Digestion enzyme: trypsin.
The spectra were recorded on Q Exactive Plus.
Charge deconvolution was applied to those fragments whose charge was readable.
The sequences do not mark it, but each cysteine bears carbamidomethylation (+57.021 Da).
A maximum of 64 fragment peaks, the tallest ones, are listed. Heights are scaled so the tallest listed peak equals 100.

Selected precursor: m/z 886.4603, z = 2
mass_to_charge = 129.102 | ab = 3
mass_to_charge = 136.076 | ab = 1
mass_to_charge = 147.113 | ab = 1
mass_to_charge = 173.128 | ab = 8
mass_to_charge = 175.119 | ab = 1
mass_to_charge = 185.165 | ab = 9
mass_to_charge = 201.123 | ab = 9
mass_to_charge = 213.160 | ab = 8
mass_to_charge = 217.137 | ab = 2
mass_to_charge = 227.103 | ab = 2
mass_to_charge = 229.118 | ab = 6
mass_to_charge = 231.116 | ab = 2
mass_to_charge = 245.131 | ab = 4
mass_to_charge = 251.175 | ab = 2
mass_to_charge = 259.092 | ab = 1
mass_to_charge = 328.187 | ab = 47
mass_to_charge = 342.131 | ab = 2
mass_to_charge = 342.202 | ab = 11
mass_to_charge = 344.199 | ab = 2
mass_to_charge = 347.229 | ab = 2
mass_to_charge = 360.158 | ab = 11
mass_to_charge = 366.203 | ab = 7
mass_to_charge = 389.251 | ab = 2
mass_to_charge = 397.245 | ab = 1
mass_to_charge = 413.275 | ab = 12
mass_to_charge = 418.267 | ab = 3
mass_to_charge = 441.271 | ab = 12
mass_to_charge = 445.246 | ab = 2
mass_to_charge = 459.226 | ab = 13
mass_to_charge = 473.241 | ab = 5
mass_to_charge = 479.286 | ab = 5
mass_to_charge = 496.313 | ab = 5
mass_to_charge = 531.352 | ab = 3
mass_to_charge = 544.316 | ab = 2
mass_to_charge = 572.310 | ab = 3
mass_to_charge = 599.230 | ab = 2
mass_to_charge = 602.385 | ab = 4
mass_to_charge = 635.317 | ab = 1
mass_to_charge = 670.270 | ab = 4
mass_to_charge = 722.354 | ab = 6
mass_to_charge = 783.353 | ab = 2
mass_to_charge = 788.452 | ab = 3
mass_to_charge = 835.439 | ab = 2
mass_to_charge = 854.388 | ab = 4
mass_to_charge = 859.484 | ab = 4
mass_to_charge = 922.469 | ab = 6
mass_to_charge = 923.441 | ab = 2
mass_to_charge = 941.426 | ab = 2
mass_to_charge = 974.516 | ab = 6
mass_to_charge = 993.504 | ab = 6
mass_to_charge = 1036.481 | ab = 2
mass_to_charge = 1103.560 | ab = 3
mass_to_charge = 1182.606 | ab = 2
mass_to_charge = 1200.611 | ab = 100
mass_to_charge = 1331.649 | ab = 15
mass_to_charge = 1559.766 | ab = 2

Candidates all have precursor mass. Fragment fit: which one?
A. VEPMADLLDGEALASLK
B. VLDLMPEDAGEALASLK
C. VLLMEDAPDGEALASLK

The answer is B.

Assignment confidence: 0.99
Fragment annotation:
- y12, 1200.61
- b3, 328.19
- y13, 1331.65
- a4, 413.28
- b4, 441.27
- LDL internal, 342.20
- DLM internal, 360.16
- SL internal, 201.12
- a2, 185.17
- SL-CO internal, 173.13
- b2, 213.16
- LD internal, 229.12
- y10, 974.52
- LDLM internal, 473.24
- y6, 602.39
- y9, 859.48
- LM internal, 245.13
- y1-H2O, 129.10
- y8, 788.45
- y11, 1103.56
- y4, 418.27
- b5, 572.31
- y5, 531.35
- PE internal, 227.10
- PEDAGE internal, 599.23
- LM-CO internal, 217.14
- y15, 1559.77
- y3, 347.23
- PED internal, 342.13
- y12-H2O, 1182.61
- a5, 544.32
- y1, 147.11